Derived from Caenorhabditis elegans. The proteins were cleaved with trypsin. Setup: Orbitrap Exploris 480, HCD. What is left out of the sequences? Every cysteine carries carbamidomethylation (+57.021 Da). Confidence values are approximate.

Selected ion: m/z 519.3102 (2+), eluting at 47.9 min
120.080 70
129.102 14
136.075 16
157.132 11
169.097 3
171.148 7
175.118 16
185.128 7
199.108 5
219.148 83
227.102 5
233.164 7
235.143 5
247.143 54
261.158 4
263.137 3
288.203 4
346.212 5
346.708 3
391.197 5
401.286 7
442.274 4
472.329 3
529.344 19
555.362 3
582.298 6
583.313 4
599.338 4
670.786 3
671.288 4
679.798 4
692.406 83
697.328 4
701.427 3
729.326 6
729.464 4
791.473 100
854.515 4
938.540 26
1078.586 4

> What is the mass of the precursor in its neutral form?
Taking the proton mass 1.00728 off the m/z and then multiplying by 2 gives 1036.606 Da.

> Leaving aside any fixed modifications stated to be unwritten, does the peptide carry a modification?
Nope.

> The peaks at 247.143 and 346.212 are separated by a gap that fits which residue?
The spacing comes out at 99.069. That corresponds to valine (V), residue mass 99.068.

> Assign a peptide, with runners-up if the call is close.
{"VFVYQILR": "99%"}

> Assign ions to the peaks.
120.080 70 Imm-F
129.102 14 ?
136.075 16 Imm-Y
157.132 11 ?
169.097 3 ?
171.148 7 ?
175.118 16 y1
185.128 7 ?
199.108 5 ?
219.148 83 a2
227.102 5 ?
233.164 7 ?
235.143 5 int(VY-CO)
247.143 54 b2
261.158 4 ?
263.137 3 int(VY)
288.203 4 y2
346.212 5 b3
346.708 3 y5++
391.197 5 int(VYQ)
401.286 7 y3
442.274 4 ?
472.329 3 ?
529.344 19 y4
555.362 3 ?
582.298 6 ?
583.313 4 ?
599.338 4 ?
670.786 3 ?
671.288 4 ?
679.798 4 ?
692.406 83 y5
697.328 4 ?
701.427 3 ?
729.326 6 ?
729.464 4 ?
791.473 100 y6
854.515 4 ?
938.540 26 y7
1078.586 4 ?

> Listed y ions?
y1, y2, y3, y4, y5, y6 and y7.

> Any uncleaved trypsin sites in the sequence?
Missed sites: 0.